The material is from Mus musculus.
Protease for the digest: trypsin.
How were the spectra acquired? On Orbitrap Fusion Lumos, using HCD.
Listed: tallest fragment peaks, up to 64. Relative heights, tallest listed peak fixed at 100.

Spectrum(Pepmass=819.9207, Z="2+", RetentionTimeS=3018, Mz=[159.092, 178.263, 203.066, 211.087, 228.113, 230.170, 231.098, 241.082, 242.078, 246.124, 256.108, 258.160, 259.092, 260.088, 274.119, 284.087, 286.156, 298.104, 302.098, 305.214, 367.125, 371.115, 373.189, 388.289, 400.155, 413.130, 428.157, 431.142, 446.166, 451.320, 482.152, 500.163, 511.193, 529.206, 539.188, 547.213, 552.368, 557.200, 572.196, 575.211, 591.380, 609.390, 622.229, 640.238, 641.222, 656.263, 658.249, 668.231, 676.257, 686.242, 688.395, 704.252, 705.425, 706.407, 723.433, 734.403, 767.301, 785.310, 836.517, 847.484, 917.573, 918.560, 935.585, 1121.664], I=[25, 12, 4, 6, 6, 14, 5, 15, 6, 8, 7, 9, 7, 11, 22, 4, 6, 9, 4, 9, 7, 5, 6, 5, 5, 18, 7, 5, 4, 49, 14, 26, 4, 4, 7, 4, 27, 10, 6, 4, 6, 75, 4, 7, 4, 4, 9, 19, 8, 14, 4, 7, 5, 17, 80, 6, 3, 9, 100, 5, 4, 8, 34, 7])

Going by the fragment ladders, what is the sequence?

The neutral mass is 1637.827 Da for the 2+ precursor at m/z 819.9207.

y series read C-terminus first; origin at water plus a proton (19.018):
y1 451.320: +432.302 = K(+304.21)
y2 552.368: +101.048 = T
y3 609.390: +57.022 = G
y4 723.433: +114.043 = N
y5 836.517: +113.084 = L/I
y6 935.585: +99.068 = V
y7 1121.664: +186.079 = W
From the final y ion to the whole peptide (MH+): 517.17 = a gap that this step does not resolve

Series: b; read from: N-terminus; start: a proton (1.007):
b2 259.092: +258.085 = perhaps E + E
b4 431.142: +172.050 = a gap that fits D + G (order open)
b6 704.252: +273.110 = a gap that fits C(+57.02) + L/I, or S + W (order open)

b 431.142 plus y 1121.664 differs from the neutral mass plus two protons by 87.04 = S

Together the steps give {258.085}{172.050}SWVLNGTK[TMTpro], with each open stretch written as its mass. Any L could be I.

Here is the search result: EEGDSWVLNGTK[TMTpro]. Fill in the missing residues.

- EE: calculated 258.085, observed 258.085
- GD: calculated 172.048, observed 172.050
Calculated mass 1637.822 Da; observed 1637.827 Da.

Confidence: secure
Peak labels:
  451.32 y1+
  552.37 y2+
  609.39 y3+
  723.43 y4+
  836.52 y5+
  935.59 y6+
  1121.66 y7+
  259.09 b2+
  431.14 b4+
  704.25 b6+
  591.38 y3-H2O+
  705.43 y4-H2O+
  706.41 y4-NH3+
  917.57 y6-H2O+
  918.56 y6-NH3+
  241.08 b2-H2O+
  298.10 b3-H2O+
  413.13 b4-H2O+
  500.16 b5-H2O+
  686.24 b6-H2O+
  785.31 b7-H2O+
  231.10 a2+
  676.26 a6+
  203.07 DS internal
  242.08 GDS-H2O internal
  246.12 SW-CO internal
  256.11 SW-H2O internal
  258.16 WV-CO internal
  260.09 GDS internal
  274.12 SW internal
  284.09 EGD-H2O internal
  286.16 WV internal
  302.10 EGD internal
  373.19 SWV internal
  446.17 GDSW internal
  159.09 immonium W
  305.21 tag ion